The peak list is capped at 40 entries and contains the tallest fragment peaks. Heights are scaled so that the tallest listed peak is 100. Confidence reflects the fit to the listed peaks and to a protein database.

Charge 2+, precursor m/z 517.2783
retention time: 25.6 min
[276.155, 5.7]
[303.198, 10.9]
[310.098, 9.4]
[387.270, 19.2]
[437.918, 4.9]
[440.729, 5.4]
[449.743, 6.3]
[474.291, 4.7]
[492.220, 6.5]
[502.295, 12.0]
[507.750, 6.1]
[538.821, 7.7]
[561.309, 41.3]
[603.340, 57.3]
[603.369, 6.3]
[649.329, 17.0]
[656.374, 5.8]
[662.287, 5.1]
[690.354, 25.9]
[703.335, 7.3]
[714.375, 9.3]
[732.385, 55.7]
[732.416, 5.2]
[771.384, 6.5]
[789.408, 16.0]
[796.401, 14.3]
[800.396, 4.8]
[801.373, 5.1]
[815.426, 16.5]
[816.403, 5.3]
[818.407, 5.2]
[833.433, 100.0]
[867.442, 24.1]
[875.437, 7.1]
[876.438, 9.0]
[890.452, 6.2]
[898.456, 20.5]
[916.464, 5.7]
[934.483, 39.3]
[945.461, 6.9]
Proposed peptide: VTTETDVLR, high
Modifications: none
Calculated monoisotopic mass: 1032.5451 Da
Precursor mass error: -3.0 ppm
Backbone bonds with an ion: 6 of 8
Neutral mass: 1032.542 Da
Fragment matches: y3 +VLR at 387.270 | y4 +D at 502.295 | y5 +T at 603.340 | y6 +E at 732.385 | y7 +T at 833.433 | y8 +T at 934.483 | y6-18 at 714.375 | y7-18 at 815.426 | y7-17 at 816.403 | y8-18 at 916.464

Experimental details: Enzyme: trypsin. Which instrument? timsTOF Pro.